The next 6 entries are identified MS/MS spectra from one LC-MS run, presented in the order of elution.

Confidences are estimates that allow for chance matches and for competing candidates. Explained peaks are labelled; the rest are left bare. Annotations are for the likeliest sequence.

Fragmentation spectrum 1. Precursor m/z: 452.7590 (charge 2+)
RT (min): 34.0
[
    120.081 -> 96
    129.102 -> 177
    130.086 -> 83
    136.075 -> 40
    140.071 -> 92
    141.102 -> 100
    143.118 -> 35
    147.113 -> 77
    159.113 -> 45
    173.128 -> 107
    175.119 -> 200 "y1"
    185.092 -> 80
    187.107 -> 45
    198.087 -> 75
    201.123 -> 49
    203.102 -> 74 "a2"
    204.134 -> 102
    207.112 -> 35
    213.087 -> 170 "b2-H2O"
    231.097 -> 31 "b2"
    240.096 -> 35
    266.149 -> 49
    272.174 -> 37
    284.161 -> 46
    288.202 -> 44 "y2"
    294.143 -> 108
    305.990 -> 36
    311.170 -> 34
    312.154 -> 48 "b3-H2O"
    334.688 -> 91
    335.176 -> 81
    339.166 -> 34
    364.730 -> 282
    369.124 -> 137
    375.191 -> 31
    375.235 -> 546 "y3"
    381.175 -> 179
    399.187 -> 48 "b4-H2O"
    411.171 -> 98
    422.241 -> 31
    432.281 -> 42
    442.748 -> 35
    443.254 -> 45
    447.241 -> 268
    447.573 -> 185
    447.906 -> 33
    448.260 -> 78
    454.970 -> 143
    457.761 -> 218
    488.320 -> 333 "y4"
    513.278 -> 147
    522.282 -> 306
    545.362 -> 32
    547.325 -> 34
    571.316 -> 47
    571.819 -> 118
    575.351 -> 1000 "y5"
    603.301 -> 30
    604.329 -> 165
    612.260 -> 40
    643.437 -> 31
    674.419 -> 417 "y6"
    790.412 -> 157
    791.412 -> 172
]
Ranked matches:
- ETVSISIR (very strong)
Elemental formula: C38H69N11O14
Explained intensity: 37%

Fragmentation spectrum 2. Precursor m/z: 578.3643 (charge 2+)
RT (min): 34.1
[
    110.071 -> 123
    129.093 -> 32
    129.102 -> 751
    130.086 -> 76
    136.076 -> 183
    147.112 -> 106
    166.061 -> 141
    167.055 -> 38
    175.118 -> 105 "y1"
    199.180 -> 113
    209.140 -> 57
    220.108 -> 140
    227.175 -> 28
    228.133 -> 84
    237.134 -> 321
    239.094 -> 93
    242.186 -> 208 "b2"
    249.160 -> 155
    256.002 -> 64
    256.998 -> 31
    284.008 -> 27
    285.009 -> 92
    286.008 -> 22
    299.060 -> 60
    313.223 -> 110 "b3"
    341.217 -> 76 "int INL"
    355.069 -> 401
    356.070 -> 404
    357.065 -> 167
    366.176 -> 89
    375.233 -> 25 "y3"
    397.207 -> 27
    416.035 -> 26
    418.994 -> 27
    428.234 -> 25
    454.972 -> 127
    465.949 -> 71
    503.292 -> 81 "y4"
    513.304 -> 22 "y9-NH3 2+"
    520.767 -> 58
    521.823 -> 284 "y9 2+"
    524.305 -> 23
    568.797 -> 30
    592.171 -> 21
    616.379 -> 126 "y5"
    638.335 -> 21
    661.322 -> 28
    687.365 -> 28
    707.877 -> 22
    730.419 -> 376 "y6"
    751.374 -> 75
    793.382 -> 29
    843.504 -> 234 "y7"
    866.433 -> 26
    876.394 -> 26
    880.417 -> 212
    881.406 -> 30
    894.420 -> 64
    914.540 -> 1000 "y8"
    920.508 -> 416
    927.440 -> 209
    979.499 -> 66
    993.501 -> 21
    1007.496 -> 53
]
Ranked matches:
- LKAINLQTVR (very strong)
Elemental formula: C51H94N16O14
Explained intensity: 32%

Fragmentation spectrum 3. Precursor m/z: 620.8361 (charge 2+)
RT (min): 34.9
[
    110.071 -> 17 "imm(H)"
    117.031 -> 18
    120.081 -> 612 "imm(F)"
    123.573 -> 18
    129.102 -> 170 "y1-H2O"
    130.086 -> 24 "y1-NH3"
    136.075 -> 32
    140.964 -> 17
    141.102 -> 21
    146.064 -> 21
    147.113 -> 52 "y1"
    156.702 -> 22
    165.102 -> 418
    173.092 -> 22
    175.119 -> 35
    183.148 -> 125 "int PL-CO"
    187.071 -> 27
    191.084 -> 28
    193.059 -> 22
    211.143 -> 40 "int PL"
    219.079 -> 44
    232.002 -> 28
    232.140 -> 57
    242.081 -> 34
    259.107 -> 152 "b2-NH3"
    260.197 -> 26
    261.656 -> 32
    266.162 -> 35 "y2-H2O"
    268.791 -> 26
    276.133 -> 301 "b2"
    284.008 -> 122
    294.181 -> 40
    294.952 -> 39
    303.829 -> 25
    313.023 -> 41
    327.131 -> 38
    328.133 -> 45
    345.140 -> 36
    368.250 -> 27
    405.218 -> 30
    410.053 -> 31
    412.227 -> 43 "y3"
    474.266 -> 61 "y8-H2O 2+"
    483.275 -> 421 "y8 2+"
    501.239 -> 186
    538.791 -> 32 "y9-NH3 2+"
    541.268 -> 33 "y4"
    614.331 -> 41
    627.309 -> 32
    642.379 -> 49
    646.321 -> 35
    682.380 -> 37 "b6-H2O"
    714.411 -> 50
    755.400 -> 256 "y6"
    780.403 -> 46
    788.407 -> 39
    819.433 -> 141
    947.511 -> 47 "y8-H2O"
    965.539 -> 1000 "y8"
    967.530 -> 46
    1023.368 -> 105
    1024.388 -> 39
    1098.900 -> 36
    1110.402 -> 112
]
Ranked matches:
- FQPLTLEQHK (very strong)
Elemental formula: C57H89N15O16
Explained intensity: 59%

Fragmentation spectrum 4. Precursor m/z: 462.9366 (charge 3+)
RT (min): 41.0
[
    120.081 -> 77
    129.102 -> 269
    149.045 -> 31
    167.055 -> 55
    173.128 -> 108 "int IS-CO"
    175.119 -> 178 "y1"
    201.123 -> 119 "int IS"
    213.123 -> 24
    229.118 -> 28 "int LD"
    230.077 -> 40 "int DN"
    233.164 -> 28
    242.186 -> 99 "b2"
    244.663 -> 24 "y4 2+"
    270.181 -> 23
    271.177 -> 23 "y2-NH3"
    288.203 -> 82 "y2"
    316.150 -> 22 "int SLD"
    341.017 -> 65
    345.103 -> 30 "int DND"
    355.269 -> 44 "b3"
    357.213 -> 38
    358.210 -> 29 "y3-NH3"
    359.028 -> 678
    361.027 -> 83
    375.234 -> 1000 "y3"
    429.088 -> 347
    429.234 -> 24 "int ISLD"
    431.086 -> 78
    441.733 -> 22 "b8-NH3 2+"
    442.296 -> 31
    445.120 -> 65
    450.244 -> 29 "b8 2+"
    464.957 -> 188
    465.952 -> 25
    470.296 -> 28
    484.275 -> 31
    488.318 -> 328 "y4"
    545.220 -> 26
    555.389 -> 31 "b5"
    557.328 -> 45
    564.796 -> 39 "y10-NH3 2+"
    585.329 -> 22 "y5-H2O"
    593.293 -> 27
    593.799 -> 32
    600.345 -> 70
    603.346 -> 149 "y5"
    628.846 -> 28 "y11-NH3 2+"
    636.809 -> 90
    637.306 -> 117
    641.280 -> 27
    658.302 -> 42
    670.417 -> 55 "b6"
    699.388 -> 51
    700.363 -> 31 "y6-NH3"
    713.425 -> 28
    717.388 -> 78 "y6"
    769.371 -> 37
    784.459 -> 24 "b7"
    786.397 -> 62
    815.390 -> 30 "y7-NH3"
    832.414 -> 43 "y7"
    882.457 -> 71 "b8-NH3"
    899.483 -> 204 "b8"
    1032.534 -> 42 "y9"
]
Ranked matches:
- IKISLDNDISIR (very strong)
Elemental formula: C60H107N17O20
Explained intensity: 52%

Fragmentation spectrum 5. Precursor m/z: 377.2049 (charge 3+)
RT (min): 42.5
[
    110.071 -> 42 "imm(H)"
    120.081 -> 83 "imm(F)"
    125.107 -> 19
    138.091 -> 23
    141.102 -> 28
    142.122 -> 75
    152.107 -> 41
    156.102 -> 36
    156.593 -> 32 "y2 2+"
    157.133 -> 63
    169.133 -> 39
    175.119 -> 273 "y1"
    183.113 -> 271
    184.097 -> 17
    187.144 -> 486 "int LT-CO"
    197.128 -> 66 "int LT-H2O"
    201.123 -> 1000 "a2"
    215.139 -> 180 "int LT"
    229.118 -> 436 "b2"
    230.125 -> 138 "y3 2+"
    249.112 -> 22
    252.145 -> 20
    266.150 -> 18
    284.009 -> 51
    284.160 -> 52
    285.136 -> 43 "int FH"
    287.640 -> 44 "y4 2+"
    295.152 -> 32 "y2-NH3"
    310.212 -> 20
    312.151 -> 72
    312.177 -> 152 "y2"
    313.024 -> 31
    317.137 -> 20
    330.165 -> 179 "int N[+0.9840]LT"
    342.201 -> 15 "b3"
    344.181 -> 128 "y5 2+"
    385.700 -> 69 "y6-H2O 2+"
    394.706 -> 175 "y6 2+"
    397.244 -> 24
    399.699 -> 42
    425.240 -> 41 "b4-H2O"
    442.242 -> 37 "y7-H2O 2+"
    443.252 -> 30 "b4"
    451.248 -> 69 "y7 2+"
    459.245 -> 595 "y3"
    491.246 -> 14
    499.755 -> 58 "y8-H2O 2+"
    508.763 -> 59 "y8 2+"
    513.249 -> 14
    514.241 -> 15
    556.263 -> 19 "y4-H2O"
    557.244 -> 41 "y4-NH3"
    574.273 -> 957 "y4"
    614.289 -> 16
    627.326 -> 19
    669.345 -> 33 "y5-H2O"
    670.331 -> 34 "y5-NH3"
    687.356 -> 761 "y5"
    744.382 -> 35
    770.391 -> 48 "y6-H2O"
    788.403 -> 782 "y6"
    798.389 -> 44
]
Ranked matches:
- LN[+0.9840]LTLDFHR (very strong)
Elemental formula: C51H80N14O15
Explained intensity: 86%

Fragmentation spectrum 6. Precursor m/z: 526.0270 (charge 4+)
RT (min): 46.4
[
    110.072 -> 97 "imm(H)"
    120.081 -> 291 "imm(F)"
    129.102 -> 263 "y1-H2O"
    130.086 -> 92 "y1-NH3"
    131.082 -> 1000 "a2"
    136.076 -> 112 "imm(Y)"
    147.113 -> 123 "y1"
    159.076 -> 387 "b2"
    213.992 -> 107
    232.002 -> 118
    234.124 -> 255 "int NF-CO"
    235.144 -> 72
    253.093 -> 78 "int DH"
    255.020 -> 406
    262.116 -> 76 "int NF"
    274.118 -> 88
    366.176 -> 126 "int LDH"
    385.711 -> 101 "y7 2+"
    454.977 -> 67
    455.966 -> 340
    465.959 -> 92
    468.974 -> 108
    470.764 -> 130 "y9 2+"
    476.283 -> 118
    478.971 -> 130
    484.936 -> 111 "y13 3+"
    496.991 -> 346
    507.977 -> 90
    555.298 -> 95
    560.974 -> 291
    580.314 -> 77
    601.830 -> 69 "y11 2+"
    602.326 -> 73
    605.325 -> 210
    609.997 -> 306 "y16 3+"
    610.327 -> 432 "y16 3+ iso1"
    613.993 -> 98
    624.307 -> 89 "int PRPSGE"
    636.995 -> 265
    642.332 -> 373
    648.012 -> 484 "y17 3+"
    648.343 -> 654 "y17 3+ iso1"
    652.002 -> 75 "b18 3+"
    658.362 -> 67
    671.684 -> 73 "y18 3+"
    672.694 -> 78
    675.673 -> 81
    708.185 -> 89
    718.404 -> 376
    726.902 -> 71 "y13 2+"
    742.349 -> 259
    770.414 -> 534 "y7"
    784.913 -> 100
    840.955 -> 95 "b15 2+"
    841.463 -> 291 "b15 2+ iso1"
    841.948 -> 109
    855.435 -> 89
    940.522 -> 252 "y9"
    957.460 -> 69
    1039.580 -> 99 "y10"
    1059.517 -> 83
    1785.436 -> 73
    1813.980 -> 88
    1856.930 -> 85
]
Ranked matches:
- SANFLDHLYVGIPRPSGEK isolated at M+1 (strong)
Elemental formula: C95H146N26O28
Explained intensity: 56%

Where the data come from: Sample source (organism): Homo sapiens. The proteins underwent trypsin digestion. MS/MS fragmentation: HCD.